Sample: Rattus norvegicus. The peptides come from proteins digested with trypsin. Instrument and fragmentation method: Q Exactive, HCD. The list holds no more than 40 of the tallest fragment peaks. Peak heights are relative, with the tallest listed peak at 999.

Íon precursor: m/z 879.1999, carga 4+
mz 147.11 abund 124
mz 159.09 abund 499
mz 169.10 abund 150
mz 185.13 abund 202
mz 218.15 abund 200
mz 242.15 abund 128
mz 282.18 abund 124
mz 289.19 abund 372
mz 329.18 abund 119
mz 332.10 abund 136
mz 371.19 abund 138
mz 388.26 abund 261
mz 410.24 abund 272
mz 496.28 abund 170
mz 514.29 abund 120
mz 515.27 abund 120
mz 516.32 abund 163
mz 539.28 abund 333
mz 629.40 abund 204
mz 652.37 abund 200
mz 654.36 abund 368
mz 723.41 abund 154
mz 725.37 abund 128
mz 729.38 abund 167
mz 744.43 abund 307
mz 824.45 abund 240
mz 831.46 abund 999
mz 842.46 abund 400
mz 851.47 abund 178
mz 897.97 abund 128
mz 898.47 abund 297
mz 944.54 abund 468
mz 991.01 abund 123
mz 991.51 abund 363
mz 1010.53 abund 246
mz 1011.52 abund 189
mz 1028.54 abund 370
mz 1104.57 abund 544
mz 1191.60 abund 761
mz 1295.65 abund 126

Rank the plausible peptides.
LAETVSQLWPALQELAQC(cam)GNLSC(cam)LSDLQVAAK
Estimated probability: 99%

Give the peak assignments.
147.11 y1, 159.09 Imm-W, 169.10 internal PA, 185.13 b2, 218.15 y2, 242.15 internal QL, 282.18 internal PAL, 289.19 y3, 329.18 internal SQL, 332.10 internal C(cam)GN, 371.19 internal LQE, 388.26 y4, 410.24 internal PALQ, 496.28 b5-H2O, 514.29 b5, 516.32 y5, 539.28 internal PALQE, 629.40 y6, 652.37 internal PALQEL, 729.38 b7, 744.43 y7, 824.45 b8-H2O, 831.46 y8, 842.46 b8, 944.54 y9, 1010.53 b9-H2O, 1011.52 b9-NH3, 1028.54 b9, 1104.57 y10, 1191.60 y11